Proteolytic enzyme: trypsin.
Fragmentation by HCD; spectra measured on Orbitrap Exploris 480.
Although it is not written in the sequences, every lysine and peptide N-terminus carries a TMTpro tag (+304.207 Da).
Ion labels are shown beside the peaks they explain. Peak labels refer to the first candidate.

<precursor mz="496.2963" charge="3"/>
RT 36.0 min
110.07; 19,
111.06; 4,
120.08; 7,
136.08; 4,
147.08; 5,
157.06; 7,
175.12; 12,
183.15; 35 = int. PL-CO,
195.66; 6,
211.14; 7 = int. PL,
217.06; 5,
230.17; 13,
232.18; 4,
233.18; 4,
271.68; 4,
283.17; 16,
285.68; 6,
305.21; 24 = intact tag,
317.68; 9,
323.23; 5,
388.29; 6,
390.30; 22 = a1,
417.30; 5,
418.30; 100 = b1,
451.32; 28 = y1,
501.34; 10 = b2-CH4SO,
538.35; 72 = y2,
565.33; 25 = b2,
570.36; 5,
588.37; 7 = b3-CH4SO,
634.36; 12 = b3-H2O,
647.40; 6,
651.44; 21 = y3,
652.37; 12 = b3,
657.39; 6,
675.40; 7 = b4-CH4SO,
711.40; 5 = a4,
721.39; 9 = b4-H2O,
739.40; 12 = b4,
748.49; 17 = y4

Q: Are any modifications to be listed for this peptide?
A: Yes. Modification list: oxidation on M2.

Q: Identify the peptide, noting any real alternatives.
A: IM[Oxidation]SSPLSK
Probability: 99%

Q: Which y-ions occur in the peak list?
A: y1, y2, y3 and y4.

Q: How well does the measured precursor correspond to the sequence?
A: The m/z calculates to 496.2980, so the error is -3.4 ppm.

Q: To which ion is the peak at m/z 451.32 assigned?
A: The ion y1 accounts for m/z 451.32: the last residue (K), charge 1+.

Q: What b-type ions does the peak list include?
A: b1, b2, b3 and b4.